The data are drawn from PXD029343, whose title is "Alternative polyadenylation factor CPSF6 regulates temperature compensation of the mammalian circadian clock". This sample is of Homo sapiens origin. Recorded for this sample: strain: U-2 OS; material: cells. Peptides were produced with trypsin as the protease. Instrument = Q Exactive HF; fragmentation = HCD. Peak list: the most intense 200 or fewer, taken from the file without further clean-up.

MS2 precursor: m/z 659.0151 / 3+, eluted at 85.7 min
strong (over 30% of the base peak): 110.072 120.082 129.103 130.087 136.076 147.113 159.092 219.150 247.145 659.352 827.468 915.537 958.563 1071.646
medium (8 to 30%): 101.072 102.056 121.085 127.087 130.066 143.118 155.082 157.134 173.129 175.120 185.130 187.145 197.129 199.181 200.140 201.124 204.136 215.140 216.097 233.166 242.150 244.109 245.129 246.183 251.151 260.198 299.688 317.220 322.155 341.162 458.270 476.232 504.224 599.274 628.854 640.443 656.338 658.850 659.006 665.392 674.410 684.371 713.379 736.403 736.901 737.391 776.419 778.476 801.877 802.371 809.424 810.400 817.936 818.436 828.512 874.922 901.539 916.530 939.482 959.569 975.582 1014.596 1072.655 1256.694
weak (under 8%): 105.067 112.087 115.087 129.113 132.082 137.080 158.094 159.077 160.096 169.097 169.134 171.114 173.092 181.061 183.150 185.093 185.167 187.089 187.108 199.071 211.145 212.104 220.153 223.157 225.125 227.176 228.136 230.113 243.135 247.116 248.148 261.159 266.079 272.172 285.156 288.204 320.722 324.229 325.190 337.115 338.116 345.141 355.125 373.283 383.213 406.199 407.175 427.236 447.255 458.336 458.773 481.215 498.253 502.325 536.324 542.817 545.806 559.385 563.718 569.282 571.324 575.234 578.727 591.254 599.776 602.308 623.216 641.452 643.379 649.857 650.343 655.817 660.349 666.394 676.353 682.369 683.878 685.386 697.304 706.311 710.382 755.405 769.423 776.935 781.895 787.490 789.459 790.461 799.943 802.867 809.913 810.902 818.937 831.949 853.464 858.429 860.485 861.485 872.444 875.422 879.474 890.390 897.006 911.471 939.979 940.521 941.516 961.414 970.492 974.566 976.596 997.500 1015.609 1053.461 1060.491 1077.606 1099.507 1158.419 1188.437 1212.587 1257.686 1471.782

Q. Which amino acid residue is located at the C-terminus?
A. Lysine (K)

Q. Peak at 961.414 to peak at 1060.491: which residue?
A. A residue mass of 99.068, that of valine (V), matches the observed gap of 99.077.

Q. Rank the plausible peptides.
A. PGWYSQGNAVHLYELLK [high, 99%]

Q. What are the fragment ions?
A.
| m/z | ion |
|---|---|
| 147.113 | y1 |
| 260.198 | y2 |
| 373.283 | y3 |
| 187.145 | y3²⁺ |
| 502.325 | y4 |
| 665.392 | y5 |
| 778.476 | y6 |
| 915.537 | y7 |
| 458.270 | y7²⁺ |
| 1014.596 | y8 |
| 1256.694 | y11 |
| 628.854 | y11²⁺ |
| 1471.782 | y13 |
| 736.403 | y13²⁺ |
| 817.936 | y14²⁺ |
| 939.482 | y16²⁺ |
| 155.082 | b2 |
| 341.162 | b3 |
| 504.224 | b4 |
| 591.254 | b5 |
| 890.390 | b8 |
| 961.414 | b9 |
| 1060.491 | b10 |
| 599.274 | b11²⁺ |
| 655.817 | b12²⁺ |
| 801.877 | b14²⁺ |
| 858.429 | b15²⁺ |
| 129.103 | y1-H2O |
| 130.087 | y1-NH3 |
| 683.878 | y12-H2O²⁺ |
| 684.371 | y12-NH3²⁺ |
| 809.424 | y14-NH3²⁺ |
| 127.087 | a2 |
| 476.232 | a4 |
| 659.006 | p³⁺ |
| 285.156 | int. NAV |
| 406.199 | int. LYE |
| 407.175 | int. GWY |
| 101.072 | Q immonium |
| 102.056 | E immonium |
| 110.072 | H immonium |
| 136.076 | Y immonium |
| 159.092 | W immonium |
| 137.080 | Y immonium 13C |
| 160.096 | W immonium 13C |
| 458.773 | y7²⁺ 13C |
| 599.776 | b11²⁺ 13C |
| 666.394 | y5 13C |
| 736.901 | y13²⁺ 13C |
| 818.436 | y14²⁺ 13C |
| 818.937 | y14²⁺ 13C2 |
| 939.979 | y16²⁺ 13C |
| 1257.686 | y11 13C |

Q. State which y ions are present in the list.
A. y1, y2, y3, y4, y5, y6, y7, y8, y11, y13, y14 and y16.

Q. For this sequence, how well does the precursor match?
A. The m/z calculates to 659.0073, so the error is +11.9 ppm.